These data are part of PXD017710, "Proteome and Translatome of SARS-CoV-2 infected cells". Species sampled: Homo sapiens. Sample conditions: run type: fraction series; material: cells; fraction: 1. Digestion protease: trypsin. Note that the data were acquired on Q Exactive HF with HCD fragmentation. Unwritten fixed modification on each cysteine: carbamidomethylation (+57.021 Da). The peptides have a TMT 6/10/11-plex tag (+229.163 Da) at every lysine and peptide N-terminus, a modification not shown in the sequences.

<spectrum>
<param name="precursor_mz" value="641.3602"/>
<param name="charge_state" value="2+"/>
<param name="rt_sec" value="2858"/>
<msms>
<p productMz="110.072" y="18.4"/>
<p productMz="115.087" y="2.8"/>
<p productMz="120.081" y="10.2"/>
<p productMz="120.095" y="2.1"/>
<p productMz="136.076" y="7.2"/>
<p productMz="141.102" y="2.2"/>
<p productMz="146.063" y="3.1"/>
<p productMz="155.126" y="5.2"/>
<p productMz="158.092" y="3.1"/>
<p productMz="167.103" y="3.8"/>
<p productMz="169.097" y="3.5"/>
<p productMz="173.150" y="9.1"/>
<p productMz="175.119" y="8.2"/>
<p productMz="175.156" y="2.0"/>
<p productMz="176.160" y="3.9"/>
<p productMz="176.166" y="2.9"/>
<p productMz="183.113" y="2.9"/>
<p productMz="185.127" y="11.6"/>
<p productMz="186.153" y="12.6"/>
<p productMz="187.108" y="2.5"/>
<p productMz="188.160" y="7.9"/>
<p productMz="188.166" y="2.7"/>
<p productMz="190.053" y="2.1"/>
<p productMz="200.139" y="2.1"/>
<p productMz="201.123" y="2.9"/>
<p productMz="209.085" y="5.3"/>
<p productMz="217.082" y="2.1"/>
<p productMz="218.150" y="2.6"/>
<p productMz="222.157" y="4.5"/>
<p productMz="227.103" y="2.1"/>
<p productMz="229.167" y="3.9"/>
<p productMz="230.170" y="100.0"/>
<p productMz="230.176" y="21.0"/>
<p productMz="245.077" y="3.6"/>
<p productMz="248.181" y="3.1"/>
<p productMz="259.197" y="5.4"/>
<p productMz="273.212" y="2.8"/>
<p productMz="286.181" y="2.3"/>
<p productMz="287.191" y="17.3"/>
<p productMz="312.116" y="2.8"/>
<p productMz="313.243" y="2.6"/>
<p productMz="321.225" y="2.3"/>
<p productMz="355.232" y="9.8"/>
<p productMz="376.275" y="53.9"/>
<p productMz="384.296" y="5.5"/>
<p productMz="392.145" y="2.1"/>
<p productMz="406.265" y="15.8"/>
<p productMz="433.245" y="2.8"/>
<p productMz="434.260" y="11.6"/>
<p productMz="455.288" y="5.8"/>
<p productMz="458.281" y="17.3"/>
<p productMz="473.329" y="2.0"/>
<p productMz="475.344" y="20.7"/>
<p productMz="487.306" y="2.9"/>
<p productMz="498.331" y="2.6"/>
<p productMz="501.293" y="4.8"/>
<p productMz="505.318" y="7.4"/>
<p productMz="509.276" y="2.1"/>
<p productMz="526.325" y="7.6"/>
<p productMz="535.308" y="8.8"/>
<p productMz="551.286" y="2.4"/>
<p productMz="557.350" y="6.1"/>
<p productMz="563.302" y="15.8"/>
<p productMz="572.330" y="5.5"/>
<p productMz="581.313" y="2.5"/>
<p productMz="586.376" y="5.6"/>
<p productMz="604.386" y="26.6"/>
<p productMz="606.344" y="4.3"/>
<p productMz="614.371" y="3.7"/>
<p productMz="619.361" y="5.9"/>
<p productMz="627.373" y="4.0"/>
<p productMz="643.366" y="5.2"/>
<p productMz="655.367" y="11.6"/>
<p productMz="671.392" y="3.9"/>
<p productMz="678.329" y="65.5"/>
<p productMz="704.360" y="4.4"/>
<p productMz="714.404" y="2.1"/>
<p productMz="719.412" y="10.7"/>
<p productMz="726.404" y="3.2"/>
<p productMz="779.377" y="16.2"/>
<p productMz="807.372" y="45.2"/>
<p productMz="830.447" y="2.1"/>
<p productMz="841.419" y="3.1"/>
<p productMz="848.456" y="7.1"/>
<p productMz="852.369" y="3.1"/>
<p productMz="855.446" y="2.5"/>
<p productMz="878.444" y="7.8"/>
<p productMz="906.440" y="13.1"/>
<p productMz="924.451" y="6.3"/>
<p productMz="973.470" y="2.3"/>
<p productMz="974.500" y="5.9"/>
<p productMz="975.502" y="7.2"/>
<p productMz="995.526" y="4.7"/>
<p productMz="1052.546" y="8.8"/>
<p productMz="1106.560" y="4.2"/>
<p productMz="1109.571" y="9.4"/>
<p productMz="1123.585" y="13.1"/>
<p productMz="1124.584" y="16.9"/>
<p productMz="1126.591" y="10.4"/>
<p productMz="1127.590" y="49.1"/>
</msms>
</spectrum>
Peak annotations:
376.275 y1
475.344 y2
604.386 y3
719.412 y4
848.456 y5
995.526 y6
287.191 b1
434.260 b2
563.302 b3
678.329 b4
807.372 b5
906.440 b6
586.376 y3-H2O
830.447 y5-H2O
259.197 a1
406.265 a2
535.308 a3
779.377 a5
878.444 a6
392.145 internal-FED
120.081 Imm-F
230.170 intact tag
Peptide: GFEDEVK
Certainty: very strong, 99%
Modifications: only the fixed ones
Calculated monoisotopic mass: 1280.7018 Da
Precursor error: +3.1 ppm
Matched intensity: 50%
Cleavages seen: 6 of 6
Taxon: Homo sapiens
Residues whose order the peaks leave open: none